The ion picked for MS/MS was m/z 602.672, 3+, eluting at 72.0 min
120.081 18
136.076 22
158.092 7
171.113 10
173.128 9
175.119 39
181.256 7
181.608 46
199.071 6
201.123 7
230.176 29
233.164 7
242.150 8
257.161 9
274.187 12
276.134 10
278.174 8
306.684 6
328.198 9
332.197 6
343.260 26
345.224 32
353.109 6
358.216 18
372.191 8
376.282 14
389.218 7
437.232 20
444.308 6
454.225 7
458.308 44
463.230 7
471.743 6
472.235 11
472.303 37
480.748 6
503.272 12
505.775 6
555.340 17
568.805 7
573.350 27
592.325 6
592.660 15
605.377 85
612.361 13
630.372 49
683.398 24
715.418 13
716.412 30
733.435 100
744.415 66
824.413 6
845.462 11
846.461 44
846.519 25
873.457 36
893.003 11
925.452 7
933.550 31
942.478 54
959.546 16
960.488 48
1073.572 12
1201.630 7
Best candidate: [TMT6plex]-LETGNESLQFIAVR
Confidence: 99%
Modified residues: a TMT 6/10/11-plex tag on the N-terminus; Elemental formula: C77[13C]4H133N20[15N]O25; Intensity explained: 69%; Cleavages seen: 13 of 13; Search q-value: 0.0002; From protein: NH(3)-dependent NAD(+) synthetase (nadE, P18843); Species: Escherichia coli; Neutral mass: 1804.994 Da
Ion assignments: 120.08 -> F immonium, 158.09 -> y1-NH3, 171.11 -> int(AV), 173.13 -> int(SL-CO), 175.12 -> y1, 201.12 -> int(SL), 242.15 -> int(LQ), 257.16 -> y2-NH3, 274.19 -> y2, 276.13 -> int(QF), 328.20 -> y3-NH3, 332.20 -> int(FIA), 343.26 -> b1, 345.22 -> y3, 389.22 -> int(LQF), 444.31 -> a2, 458.31 -> y4, 472.30 -> b2, 555.34 -> b3-H2O, 573.35 -> b3, 605.38 -> y5, 612.36 -> b4-H2O, 630.37 -> b4, 716.41 -> y6-NH3, 733.44 -> y6, 744.42 -> b5, 845.46 -> a6, 846.52 -> y7, 873.46 -> b6, 933.55 -> y8, 942.48 -> b7-H2O, 960.49 -> b7, 1073.57 -> b8, 1201.63 -> b9

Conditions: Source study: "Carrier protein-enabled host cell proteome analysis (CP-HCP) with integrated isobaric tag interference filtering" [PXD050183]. In terms of species, the sample is from Escherichia coli. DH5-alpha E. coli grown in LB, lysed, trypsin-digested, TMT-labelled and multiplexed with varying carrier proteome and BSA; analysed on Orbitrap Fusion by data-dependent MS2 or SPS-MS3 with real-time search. Digest: trypsin. Mass spectrometer Orbitrap Fusion, fragmentation HCD.